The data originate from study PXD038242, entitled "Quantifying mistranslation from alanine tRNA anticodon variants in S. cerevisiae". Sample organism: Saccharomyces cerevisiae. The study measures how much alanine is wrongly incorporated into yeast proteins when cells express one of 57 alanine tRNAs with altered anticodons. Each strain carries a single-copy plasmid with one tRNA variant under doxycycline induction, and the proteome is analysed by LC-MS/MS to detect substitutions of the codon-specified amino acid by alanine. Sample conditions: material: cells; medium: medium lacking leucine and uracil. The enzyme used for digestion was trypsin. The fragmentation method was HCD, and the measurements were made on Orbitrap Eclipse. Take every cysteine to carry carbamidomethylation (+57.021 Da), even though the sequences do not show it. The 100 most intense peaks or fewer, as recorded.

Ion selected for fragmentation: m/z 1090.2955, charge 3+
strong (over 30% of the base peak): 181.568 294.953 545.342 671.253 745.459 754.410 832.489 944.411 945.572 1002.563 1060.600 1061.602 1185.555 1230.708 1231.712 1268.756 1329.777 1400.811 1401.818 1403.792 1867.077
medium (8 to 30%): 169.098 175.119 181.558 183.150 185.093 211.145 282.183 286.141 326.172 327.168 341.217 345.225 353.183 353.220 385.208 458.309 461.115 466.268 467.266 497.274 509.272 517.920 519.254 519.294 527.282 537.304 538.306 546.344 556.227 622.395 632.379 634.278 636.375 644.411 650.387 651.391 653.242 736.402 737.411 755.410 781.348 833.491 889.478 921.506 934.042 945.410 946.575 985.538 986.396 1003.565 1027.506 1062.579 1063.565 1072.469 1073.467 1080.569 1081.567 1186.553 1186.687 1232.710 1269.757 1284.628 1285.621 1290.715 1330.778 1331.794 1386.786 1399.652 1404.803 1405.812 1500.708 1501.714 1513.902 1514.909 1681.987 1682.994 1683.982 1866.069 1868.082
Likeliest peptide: GVAPTASK(ac)PQTPILPSPALAVK(ac)DLSTVSLK(ac)R
Posterior probability: 90%
Mods: acetylation on K8, acetylation on K22 and acetylation on K30; Formula: C147H250N38O45; Calculated monoisotopic mass: 3267.8442 Da; Precursor mass error: +6.2 ppm; Bonds covered: 19 of 30; Observed mass: 3267.865 Da
Fragment annotation: y1 at 175.119; PAL internal at 282.183; PQT internal at 327.168; AVK(ac) internal at 341.217; y2 at 345.225; PSPA internal at 353.183; PALA internal at 353.220; VK(ac)D internal at 385.208; y3 at 458.309; PSPAL internal at 466.268; b6 at 497.274; PTASK(ac) internal at 527.282; PQTPI internal at 537.304; PQTPI internal isotope at 538.306; y4 at 545.342; y4 isotope at 546.344; PALAVK(ac) internal at 622.395; y5 at 644.411; PQTPIL internal at 650.387; PQTPIL internal isotope at 651.391; b8-H2O at 736.402; b8-H2O isotope at 737.411; y6 at 745.459; b8 at 754.410; b8 isotope at 755.410; y7 at 832.489; y7 isotope at 833.491; y8 at 945.572; y8 isotope at 946.575; y9 at 1060.600; y9 isotope at 1061.602; b11 at 1080.569; b11 isotope at 1081.567; y10 at 1230.708; y10 isotope at 1231.712; y10 2nd isotope at 1232.710; b13 at 1290.715; y11 at 1329.777; y11 isotope at 1330.778; y12 at 1400.811; y12 isotope at 1401.818; b14 at 1403.792; b14 isotope at 1404.803; b14 2nd isotope at 1405.812; y13 at 1513.902; y13 isotope at 1514.909; y15 at 1681.987; y15 isotope at 1682.994; y17 at 1866.069; y17 isotope at 1867.077; y17 2nd isotope at 1868.082